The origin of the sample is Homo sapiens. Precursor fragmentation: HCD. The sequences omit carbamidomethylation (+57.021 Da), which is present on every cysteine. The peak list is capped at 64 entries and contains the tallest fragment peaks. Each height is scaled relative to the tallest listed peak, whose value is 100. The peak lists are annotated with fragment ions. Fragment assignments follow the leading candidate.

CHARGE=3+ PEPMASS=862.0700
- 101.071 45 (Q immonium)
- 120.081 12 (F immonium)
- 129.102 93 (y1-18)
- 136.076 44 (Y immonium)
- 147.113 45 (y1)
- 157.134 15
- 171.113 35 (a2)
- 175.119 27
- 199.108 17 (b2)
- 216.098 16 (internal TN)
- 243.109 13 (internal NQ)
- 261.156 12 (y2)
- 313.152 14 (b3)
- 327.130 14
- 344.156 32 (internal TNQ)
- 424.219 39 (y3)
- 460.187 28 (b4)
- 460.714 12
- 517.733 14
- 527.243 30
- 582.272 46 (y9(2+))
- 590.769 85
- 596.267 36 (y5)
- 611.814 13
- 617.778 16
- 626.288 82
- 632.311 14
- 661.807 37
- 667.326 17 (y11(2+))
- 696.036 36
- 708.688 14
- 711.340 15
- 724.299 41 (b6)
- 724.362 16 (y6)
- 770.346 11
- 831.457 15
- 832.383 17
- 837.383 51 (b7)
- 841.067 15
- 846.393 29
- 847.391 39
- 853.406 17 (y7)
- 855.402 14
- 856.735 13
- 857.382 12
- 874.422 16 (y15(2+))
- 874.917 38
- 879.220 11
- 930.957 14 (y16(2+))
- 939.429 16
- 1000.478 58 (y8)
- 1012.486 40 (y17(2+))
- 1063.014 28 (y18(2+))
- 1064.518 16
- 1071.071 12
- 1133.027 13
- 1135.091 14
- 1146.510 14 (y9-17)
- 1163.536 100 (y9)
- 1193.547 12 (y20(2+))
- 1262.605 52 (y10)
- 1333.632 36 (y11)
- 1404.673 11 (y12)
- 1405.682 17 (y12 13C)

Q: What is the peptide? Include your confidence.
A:
#1 PTNM(ox)TYITNQAAVYFEKGDYNK (prob. 0.99)

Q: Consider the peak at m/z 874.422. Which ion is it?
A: mz=874.422; ion=y15(2+); description=the last 15 residues (TNQAAVYFEKGDYNK), charge 2+